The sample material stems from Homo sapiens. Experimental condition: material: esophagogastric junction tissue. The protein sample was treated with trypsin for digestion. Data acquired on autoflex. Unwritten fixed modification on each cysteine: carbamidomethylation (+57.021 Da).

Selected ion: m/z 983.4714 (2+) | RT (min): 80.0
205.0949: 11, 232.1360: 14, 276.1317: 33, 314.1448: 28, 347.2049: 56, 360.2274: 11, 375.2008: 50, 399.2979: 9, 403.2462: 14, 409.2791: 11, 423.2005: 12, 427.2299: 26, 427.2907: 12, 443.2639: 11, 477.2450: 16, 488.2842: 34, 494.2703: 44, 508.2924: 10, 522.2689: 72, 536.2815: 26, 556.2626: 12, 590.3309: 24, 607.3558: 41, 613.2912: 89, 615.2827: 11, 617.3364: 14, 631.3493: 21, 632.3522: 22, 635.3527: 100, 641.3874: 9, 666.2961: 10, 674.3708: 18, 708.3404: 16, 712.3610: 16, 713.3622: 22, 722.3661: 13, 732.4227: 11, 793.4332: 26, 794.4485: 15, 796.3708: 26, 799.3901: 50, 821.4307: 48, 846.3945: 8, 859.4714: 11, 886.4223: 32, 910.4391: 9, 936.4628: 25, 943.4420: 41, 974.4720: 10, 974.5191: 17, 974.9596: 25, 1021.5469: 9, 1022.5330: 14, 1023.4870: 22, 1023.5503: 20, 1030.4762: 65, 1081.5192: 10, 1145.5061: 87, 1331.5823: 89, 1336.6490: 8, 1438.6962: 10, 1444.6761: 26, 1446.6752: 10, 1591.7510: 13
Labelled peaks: b6 (635.35), y13 (1331.58), y6 (613.29), y12 (1145.51), b5 (522.27), y11 (1030.48), a4 (347.20), b4 (375.20), y8 (799.39), b7 (821.43), y10 (943.44), a6 (607.36), b3 (276.13), y9 (886.42), y3 (314.14), y15 2+ (796.37), y4 (427.23), y14 (1444.68), a7 (793.43), prec-NH3 2+ (974.96), b8 (936.46), b9 (1023.49), y7 (712.36), b6-H2O (617.34), y15 (1591.75), int VFL (360.23), b2 (205.09), prec-H2O 2+ (974.47), y13 2+ (666.30)
Call: FGAVFLWDSGSSVGEITGH
ID confidence: 99%
PTMs: none; Monoisotopic mass: 1964.9268 Da; Intensity explained: 68%; Bonds covered: 14 of 18; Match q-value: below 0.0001; Protein's organism: Homo sapiens; Precursor neutral mass: 1964.928 Da; Order taken from the database: F1-G2, G14-E15, T17-H19